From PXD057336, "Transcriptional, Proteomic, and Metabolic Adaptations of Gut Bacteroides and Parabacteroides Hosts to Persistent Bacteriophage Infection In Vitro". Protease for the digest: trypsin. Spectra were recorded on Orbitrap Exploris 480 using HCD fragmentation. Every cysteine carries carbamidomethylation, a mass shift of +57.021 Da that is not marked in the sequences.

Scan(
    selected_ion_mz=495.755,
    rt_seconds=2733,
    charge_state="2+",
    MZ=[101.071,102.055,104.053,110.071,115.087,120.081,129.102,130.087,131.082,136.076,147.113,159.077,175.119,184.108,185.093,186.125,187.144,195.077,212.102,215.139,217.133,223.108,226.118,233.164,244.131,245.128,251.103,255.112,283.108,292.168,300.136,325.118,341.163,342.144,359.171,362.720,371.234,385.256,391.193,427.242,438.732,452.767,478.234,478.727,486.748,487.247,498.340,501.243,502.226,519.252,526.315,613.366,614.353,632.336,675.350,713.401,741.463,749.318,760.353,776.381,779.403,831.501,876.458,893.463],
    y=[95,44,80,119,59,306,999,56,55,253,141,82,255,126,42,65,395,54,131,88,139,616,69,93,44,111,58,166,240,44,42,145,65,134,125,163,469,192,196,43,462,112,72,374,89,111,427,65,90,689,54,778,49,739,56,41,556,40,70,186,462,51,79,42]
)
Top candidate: NPFIQSER (99%)
Mods: none; Calculated monoisotopic mass: 989.4930 Da; Bonds covered: 6 of 7; Precursor neutral mass: 989.495 Da
Fragment ions:
* 175.119 = y1+
* 391.193 = y3+
* 519.252 = y4+
* 632.336 = y5+
* 779.403 = y6+
* 876.458 = y7+
* 438.732 = y7++
* 212.102 = b2+
* 359.171 = b3+
* 501.243 = y4-H2O+
* 502.226 = y4-NH3+
* 195.077 = b2-NH3+
* 341.163 = b3-H2O+
* 342.144 = b3-NH3+
* 184.108 = a2+
* 486.748 = prec-H2O++
* 101.071 = imm Q
* 102.055 = imm E
* 120.081 = imm F
Likely interfering peptide: SYKDLPLR [z=2] - b2+ 251.103, y3+ 385.256, y4+ 498.340, y5+ 613.366, y6+ 741.463